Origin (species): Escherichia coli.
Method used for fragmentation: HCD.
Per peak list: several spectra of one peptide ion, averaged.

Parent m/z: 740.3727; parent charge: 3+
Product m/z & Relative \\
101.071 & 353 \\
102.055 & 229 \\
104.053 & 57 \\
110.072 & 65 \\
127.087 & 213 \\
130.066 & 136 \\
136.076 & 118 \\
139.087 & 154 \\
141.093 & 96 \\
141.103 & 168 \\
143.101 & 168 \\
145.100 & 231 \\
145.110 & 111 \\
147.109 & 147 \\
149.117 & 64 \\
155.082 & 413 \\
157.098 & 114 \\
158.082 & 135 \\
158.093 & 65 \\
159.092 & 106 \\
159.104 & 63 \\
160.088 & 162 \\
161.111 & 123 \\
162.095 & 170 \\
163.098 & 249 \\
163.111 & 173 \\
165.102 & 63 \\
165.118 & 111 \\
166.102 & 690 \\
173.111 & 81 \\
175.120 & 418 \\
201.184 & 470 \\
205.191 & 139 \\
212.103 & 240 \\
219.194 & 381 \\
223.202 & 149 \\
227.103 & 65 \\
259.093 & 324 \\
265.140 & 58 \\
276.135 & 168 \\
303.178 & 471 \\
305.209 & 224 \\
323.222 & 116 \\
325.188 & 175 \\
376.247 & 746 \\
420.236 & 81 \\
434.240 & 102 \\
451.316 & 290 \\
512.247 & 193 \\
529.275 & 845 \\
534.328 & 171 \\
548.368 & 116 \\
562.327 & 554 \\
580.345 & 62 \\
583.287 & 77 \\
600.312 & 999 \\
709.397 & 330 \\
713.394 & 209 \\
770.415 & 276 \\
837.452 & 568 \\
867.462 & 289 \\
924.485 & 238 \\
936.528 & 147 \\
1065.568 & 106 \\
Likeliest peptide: (itraq8)-AWFQVEDDGPGIAPEQR
Match confidence: 0.99
Share of listed intensity explained: 61%; Cleavages seen: 14 of 16; Protein: Sensor histidine kinase EnvZ (envZ, P0AEJ4); Species: Escherichia coli
Peaks accounted for: y1 = 175.120, y2 = 303.178, y4 = 529.275, y4 2+ = 265.140, y5 = 600.312, y6 = 713.394, y7 = 770.415, y8 = 867.462, y8 2+ = 434.240, y9 = 924.485, b1 = 376.247, b2 = 562.327, b3 = 709.397, b4 = 837.452, b5 = 936.528, b6 = 1065.568, y1-NH3 = 158.093, y4-NH3 = 512.247, y5-NH3 = 583.287, a2 = 534.328, int. GP-CO = 127.087, int. GP = 155.082, int. GPG = 212.103, int. PE = 227.103, int. FQ = 276.135, int. GPGI = 325.188, Q immonium = 101.071, E immonium = 102.055, W immonium = 159.092, intact tag = 305.209